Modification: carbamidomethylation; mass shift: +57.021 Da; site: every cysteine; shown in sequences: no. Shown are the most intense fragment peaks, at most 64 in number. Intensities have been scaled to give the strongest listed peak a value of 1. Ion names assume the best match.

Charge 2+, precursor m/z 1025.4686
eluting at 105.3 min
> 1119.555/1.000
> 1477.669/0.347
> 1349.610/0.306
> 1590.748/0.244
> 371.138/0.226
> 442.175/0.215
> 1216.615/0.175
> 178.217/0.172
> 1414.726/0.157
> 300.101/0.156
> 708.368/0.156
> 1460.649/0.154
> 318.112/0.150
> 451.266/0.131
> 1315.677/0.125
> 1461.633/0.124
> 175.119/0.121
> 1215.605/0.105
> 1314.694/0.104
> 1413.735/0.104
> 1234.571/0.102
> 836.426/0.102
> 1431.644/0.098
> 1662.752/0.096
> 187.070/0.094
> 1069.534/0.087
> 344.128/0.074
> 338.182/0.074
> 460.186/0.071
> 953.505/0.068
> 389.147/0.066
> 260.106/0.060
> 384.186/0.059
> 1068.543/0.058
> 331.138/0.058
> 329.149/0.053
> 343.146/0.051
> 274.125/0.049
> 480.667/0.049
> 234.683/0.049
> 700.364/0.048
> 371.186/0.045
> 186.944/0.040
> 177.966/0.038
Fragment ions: y1 +R = 175.119, y2 +Y = 338.182, y3 +L = 451.266, y5 +QE = 708.368, y6 +Q = 836.426, y8 +PW = 1119.555, y9 +D = 1234.571, y10 +S[+27.9949] = 1349.610, y11 +Q = 1477.669, y12 +L = 1590.748, b2 +EG = 187.070, b3 +M = 318.112, b4 +A = 389.147, b5 +A = 460.186, y11-NH3 = 1460.649, b3-H2O = 300.101, b4-H2O = 371.138, b5-H2O = 442.175, int(GMA) = 260.106
Interpretation: EGMAALQS[+27.9949]DPWQQELYR
ID confidence: fairly confident
Elemental formula: C89H132N24O30S; Calculated monoisotopic mass: 2048.9262 Da; Precursor mass error: -1.7 ppm; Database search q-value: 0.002; Species: Homo sapiens; Neutral mass: 2048.923 Da; Stretches of unproven order: E1-G2, P10-W11, Q13-E14

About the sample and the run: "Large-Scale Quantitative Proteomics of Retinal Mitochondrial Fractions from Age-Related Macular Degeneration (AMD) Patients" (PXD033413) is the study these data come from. Origin (species): Homo sapiens. Recorded for this sample: material: retinal pigment epithelium, organelle-enriched fraction; clinical group: no AMD (Minnesota Grading System stage 1). The digesting enzyme was trypsin. Instrument used: Orbitrap Fusion Lumos.